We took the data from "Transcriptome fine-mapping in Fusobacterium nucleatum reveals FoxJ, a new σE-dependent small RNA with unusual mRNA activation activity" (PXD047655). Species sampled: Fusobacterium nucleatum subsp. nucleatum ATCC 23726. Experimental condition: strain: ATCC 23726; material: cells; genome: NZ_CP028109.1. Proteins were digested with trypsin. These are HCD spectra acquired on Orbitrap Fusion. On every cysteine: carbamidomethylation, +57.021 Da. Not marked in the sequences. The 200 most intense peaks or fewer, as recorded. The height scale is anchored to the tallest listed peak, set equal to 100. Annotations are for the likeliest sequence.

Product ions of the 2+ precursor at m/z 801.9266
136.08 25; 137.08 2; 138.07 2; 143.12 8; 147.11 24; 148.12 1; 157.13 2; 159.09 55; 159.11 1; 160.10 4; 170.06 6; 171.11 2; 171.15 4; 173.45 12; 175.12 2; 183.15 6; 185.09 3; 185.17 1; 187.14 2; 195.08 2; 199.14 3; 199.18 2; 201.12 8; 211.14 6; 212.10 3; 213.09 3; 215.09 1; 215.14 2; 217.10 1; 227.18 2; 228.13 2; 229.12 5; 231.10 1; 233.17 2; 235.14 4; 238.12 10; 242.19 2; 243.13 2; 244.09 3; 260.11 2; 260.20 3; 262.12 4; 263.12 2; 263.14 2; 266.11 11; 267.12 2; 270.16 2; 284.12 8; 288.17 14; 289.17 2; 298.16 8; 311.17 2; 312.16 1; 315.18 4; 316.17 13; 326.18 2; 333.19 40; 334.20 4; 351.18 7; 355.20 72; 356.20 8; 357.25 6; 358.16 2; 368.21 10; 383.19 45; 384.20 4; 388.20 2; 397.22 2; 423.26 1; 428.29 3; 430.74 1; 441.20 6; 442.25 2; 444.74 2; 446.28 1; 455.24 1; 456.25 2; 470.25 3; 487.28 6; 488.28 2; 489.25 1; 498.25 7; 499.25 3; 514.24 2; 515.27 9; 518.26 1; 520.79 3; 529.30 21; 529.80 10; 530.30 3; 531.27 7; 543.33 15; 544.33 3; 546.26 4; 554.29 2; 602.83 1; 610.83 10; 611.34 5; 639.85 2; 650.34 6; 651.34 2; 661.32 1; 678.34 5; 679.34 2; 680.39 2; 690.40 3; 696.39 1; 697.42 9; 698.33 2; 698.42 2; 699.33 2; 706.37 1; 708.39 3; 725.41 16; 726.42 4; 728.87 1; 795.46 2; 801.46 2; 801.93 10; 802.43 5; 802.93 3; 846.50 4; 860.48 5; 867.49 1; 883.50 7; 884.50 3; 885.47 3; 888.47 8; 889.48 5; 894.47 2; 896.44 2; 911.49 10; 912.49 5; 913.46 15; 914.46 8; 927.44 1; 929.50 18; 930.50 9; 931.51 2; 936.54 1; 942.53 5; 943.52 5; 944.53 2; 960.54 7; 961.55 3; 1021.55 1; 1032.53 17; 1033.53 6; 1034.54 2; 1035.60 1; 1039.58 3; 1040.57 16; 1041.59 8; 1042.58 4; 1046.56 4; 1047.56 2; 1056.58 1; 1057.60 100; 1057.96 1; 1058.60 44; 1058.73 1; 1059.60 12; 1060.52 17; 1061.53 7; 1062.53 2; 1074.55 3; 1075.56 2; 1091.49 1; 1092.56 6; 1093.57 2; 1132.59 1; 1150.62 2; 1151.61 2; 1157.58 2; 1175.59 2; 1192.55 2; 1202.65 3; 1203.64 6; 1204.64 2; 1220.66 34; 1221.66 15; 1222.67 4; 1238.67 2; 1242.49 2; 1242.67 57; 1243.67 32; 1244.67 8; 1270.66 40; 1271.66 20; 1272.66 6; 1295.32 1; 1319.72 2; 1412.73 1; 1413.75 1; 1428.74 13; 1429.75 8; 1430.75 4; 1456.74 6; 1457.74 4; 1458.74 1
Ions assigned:
y1 +K	147.11
y2 +W	333.19
y3 +L	446.28
y4 +P	543.33
y5 +F	690.40
y6 +R	846.50
y7 +N	960.54
y8 +P	1057.60
y8(2+)	529.30
y9 +Y	1220.66
y9(2+)	610.83
y10 +V	1319.72
b2 +[-17.0265]-QT	213.09
b3 +A	284.12
b4 +V	383.19
b5 +Y	546.26
b8 +PNR	913.46
b9 +F	1060.52
b10 +P	1157.58
b11 +L	1270.66
b12 +W	1456.74
b12(2+)	728.87
y2-H2O	315.18
y2-NH3	316.17
y7-NH3	943.52
y8-NH3	1040.57
y8-NH3(2+)	520.79
y9-NH3	1203.64
b2-H2O	195.08
b3-H2O	266.11
a2	185.09
a4	355.20
a5	518.26
a9	1032.53
a11	1242.67
a12	1428.74
precursor(2+)	801.93
int(AV-CO)	143.12
int(AV)	171.11
int(PL-CO)	183.15
int(PL)	211.14
int(PN)	212.10
int(VY-CO)	235.14
int(VY)	263.14
int(PNR)	368.21
int(PLW)	397.22
int(PNRF)	515.27
int(YPNR)	531.27
int(PNRFPL)	725.41
imm Y	136.08
imm W	159.09
imm Y isotope	137.08
y1 isotope	148.12
imm W isotope	160.10
b3-H2O isotope	267.12
y2 isotope	334.20
a4 isotope	356.20
b4 isotope	384.20
y8(2+) isotope	529.80
y8(2+) 2nd isotope	530.30
y4 isotope	544.33
y9(2+) isotope	611.34
int(PNRFPL) isotope	726.42
precursor(2+) isotope	802.43
precursor(2+) 2nd isotope	802.93
b8 isotope	914.46
y7-NH3 isotope	944.53
y7 isotope	961.55
a9 isotope	1033.53
a9 2nd isotope	1034.54
y8-NH3 isotope	1041.59
y8-NH3 2nd isotope	1042.58
y8 isotope	1058.60
y8 2nd isotope	1059.60
b9 isotope	1061.53
b9 2nd isotope	1062.53
y9-NH3 isotope	1204.64
y9 isotope	1221.66
y9 2nd isotope	1222.67
a11 isotope	1243.67
a11 2nd isotope	1244.67
b11 isotope	1271.66
b11 2nd isotope	1272.66
a12 isotope	1429.75
a12 2nd isotope	1430.75
b12 isotope	1457.74
b12 2nd isotope	1458.74
Leading candidate: [-17.0265]-QTAVYPNRFPLWK
Conf.: 99%
Intensity explained: 75%
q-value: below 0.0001
Protein's organism: Fusobacterium nucleatum
Order not fixed by the main ion series: Q1-T2